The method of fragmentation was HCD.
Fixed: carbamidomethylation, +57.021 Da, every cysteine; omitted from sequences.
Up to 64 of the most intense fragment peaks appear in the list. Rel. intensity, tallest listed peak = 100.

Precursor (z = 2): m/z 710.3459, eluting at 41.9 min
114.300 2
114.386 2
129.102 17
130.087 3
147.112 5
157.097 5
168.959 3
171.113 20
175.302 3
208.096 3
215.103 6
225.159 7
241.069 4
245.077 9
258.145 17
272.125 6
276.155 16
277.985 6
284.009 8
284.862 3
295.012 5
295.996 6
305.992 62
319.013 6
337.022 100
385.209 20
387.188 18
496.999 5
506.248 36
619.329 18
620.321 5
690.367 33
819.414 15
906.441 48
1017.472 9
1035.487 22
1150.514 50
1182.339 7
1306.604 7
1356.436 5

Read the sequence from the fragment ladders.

The precursor's neutral mass is 1418.677 Da, given m/z 710.3459 and charge 2+.

y ladder, read from the C-terminal end, beginning with water plus a proton (19.018):
y1 147.112: +128.094 = K
y2 276.155: +129.043 = E
y4 506.248: +230.093 = tentatively E + T, or M + V, order unknown
y5 619.329: +113.081 = L/I
y6 690.367: +71.038 = A
y7 819.414: +129.047 = E
y8 906.441: +87.027 = S
y9 1035.487: +129.046 = E
y10 1150.514: +115.027 = D
y 1306.604: +156.090 = tentatively R, or G + V, order unknown
MH+ - last y ion: 113.08 = L/I

b series (read from the N-terminus; start 1.007, a proton):
b2 171.113: +170.106 = tentatively A + V, or G + L/I, order unknown
b4 385.209: +214.096 = tentatively D + V, order unknown

From b 171.113, y 1306.604 and the neutral mass: 57.03 = G
From b 171.113, y 1150.514 and the neutral mass: 99.06 = V

From these steps alone: LGVDESEAL[230.093 Da]EK. L stands for leucine or isoleucine, which have the same mass.

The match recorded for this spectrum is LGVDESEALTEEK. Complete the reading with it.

230.093 Da is TE, whose residues add up to 230.090.
Peptide mass: 1418.678 Da (calculated).

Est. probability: 99%
Matched peaks:
- y10, 1150.514
- y8, 906.441
- y4, 506.248
- y6, 690.367
- y9, 1035.487
- b4, 385.209
- b2, 171.113
- y3-H2O, 387.188
- y5, 619.329
- y2-H2O, 258.145
- y1-H2O, 129.102
- y2, 276.155
- y7, 819.414
- internal-DE, 245.077
- y9-H2O, 1017.472
- y12, 1306.604
- internal-GVD, 272.125
- internal-VD, 215.103
- y1, 147.112
- internal-GV, 157.097
- y1-NH3, 130.087